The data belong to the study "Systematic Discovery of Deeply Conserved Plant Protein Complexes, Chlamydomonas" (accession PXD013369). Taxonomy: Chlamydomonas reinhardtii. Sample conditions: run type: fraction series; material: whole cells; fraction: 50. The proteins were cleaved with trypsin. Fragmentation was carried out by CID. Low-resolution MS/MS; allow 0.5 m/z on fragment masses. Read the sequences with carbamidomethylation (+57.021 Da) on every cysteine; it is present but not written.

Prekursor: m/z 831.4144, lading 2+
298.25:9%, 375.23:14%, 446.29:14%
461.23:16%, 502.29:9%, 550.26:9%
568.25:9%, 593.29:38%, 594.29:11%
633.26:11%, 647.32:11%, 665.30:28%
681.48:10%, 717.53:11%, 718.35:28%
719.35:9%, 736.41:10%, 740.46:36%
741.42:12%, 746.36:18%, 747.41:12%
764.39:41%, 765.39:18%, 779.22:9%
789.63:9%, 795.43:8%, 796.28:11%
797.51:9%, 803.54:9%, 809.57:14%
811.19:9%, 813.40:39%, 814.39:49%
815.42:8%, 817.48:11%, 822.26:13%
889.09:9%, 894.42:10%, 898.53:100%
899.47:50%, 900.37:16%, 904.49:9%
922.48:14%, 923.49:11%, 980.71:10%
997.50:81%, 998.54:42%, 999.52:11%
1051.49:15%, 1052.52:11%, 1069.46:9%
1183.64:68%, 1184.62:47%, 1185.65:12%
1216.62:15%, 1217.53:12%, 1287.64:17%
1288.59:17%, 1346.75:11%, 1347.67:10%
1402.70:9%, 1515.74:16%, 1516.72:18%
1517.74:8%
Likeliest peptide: DLSYWVASFFADIK, very high, 99%
Modified residues: none; Molecular formula: C81H112N16O22; Monoisotopic mass: 1660.8137 Da; Intensity explained: 69%; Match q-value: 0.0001; Residues the ladder does not order: D1-L2, A7-S8
Fragment matches: 298.25 = b3-H2O, 375.23 = y3, 446.29 = y4, 461.23 = b4-H2O, 593.29 = y5, 594.29 = y5 isotope, 647.32 = b5-H2O, 665.30 = b5, 717.53 = y12++, 736.41 = a6, 740.46 = y6, 741.42 = y6 isotope, 746.36 = b6-H2O, 764.39 = b6, 765.39 = b6 isotope, 817.48 = b7-H2O, 894.42 = a8, 898.53 = y8, 899.47 = y8 isotope, 904.49 = b8-H2O, 922.48 = b8, 997.50 = y9, 998.54 = y9 isotope, 1051.49 = b9-H2O, 1052.52 = b9-H2O isotope, 1069.46 = b9, 1183.64 = y10, 1184.62 = y10 isotope, 1216.62 = b10, 1217.53 = b10 isotope, 1287.64 = b11, 1346.75 = y11, 1347.67 = y11 isotope, 1402.70 = b12, 1515.74 = b13, 1516.72 = b13 isotope